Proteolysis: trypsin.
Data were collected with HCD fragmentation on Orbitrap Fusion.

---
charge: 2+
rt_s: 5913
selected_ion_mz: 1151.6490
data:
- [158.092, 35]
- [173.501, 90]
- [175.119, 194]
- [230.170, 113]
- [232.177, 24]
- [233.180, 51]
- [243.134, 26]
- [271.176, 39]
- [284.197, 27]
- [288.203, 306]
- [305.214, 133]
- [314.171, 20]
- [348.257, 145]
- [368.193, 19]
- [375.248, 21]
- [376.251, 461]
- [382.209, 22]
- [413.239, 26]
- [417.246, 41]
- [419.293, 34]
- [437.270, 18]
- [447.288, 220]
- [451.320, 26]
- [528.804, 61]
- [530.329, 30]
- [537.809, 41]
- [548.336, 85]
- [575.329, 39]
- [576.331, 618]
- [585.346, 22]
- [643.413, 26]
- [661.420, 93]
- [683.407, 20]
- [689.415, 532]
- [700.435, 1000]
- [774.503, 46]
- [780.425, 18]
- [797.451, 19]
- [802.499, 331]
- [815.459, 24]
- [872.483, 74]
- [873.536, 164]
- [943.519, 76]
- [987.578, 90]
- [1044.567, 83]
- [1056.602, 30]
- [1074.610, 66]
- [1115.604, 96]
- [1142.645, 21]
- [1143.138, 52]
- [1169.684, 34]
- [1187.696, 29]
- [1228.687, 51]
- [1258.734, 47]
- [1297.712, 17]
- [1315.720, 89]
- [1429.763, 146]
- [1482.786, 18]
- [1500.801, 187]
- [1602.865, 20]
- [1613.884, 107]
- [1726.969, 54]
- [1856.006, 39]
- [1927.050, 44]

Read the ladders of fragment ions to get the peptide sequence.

Charge 2+ and m/z 1151.6490 put the neutral mass of the precursor at 2301.283 Da.

y series (read from the C-terminus; start 19.018, water plus a proton):
y1 175.119: +156.101 = R
y2 288.203: +113.084 = L/I
y3 417.246: +129.043 = E
y4 530.329: +113.083 = L/I
y5 643.413: +113.084 = L/I
y6 700.435: +57.022 = G
y7 815.459: +115.024 = D
y8 872.483: +57.024 = G
y9 943.519: +71.036 = A
y10 1044.567: +101.048 = T
y11 1115.604: +71.037 = A
y12 1228.687: +113.083 = L/I
y13 1315.720: +87.033 = S
y14 1429.763: +114.043 = N
y15 1500.801: +71.038 = A
y16 1613.884: +113.083 = L/I
y17 1726.969: +113.085 = L/I
y18 1856.006: +129.037 = E
y19 1927.050: +71.044 = A
Beyond the last y ion, up to the whole peptide (MH+): 375.24 = A with the terminal +304.21

b series, N-terminal end first, starting from the mass of a proton (1.007):
b1 376.251: +375.244 = A with the terminal +304.21
b2 447.288: +71.037 = A
b3 576.331: +129.043 = E
b4 689.415: +113.084 = L/I
b5 802.499: +113.084 = L/I
b6 873.536: +71.037 = A
b7 987.578: +114.042 = N
b8 1074.610: +87.032 = S
b9 1187.696: +113.086 = L/I
b10 1258.734: +71.038 = A
b 1602.865: +344.131 = an open gap

The spectrum matches [TMTpro]-AAELIANSLATAGDGLIELR, whose calculated mass is 2301.286 Da. The masses do not tell L from I, so that choice is not read from the ladders.

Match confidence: firm, 99%
Matched peaks:
175.119 → y1
288.203 → y2
417.246 → y3
530.329 → y4
643.413 → y5
700.435 → y6
815.459 → y7
872.483 → y8
943.519 → y9
1044.567 → y10
1115.604 → y11
1228.687 → y12
1315.720 → y13
1429.763 → y14
1500.801 → y15
1613.884 → y16
1726.969 → y17
1856.006 → y18
1927.050 → y19
376.251 → b1
447.288 → b2
576.331 → b3
689.415 → b4
802.499 → b5
873.536 → b6
987.578 → b7
1074.610 → b8
1187.696 → b9
1258.734 → b10
1602.865 → b14
158.092 → y1-NH3
271.176 → y2-NH3
683.407 → y6-NH3
797.451 → y7-H2O
1297.712 → y13-H2O
1482.786 → y15-H2O
1056.602 → b8-H2O
1169.684 → b9-H2O
348.257 → a1
419.293 → a2
548.336 → a3
661.420 → a4
774.503 → a5
1142.645 → p-H2O^2
1143.138 → p-NH3^2
243.134 → internal EL
284.197 → internal GLI
314.171 → internal AEL
413.239 → internal GLIE
305.214 → cleaved tag